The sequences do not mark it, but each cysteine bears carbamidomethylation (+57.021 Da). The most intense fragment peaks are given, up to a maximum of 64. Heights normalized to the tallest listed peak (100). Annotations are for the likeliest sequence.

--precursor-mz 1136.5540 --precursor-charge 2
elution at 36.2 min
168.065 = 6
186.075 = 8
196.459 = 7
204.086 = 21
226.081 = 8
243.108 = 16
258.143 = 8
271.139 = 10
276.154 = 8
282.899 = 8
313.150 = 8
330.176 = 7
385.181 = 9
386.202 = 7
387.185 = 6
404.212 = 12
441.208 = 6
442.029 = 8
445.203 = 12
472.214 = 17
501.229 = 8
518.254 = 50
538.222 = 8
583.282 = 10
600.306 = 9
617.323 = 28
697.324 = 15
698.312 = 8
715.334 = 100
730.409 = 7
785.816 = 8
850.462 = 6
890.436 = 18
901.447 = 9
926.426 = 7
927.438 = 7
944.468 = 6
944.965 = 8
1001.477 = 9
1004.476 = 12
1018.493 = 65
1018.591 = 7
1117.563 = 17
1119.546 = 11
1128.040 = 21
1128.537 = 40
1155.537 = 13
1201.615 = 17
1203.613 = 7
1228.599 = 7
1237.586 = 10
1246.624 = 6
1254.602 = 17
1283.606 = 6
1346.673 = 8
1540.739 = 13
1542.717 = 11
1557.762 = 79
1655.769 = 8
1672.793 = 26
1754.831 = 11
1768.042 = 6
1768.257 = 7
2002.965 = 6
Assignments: {"243.11": "int(QN)", "258.14": "y2-H2O", "271.14": "b3", "276.15": "y2", "313.15": "int(PNT)", "330.18": "int(NSK)", "385.18": "b4", "386.20": "y3-H2O", "387.19": "y3-NH3", "404.21": "y3", "441.21": "int(PNTQ)", "445.20": "int(NSKD)", "472.21": "b5", "501.23": "y4-NH3", "518.25": "y4", "583.28": "b6-NH3", "600.31": "b6", "617.32": "y5", "697.32": "b7-H2O", "698.31": "b7-NH3", "715.33": "b7", "730.41": "y6", "890.44": "y7", "926.43": "b9", "927.44": "b9 M+1", "944.47": "y17++", "944.97": "y17++ M+1", "1001.48": "y18++", "1018.49": "y9", "1117.56": "y10", "1128.04": "p-NH3++", "1128.54": "p-NH3++ M+1", "1155.54": "b11", "1228.60": "y11-NH3", "1237.59": "b12-NH3", "1254.60": "b12", "1346.67": "y12", "1540.74": "y14-NH3", "1557.76": "y14", "1655.77": "b16", "1672.79": "y15", "1754.83": "b17"}
Call: AAQNSKDPNTQVGACIVNQEK (0.99)
PTMs: only the fixed ones
Monoisotopic mass: 2271.0914 Da
Error: +0.9 ppm
Explained intensity: 79%
Cleavages seen: 14 of 20
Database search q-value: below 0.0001
Source protein: Deoxycytidylate deaminase (LOC115581070, A0A671W2G8)
Protein's organism: Sparus aurata
Observed mass: 2271.093 Da
Residues the ladder does not order: A1-Q3, P8-N9, T10-Q11, G13-A14, E20-K21

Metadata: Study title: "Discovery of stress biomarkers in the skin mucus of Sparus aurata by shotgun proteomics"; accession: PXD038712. The specimen is from Sparus aurata. Sample details: material: skin mucus; treatment: hypoxia. The peptides come from proteins digested with trypsin. Measurements were performed with Q Exactive as the instrument.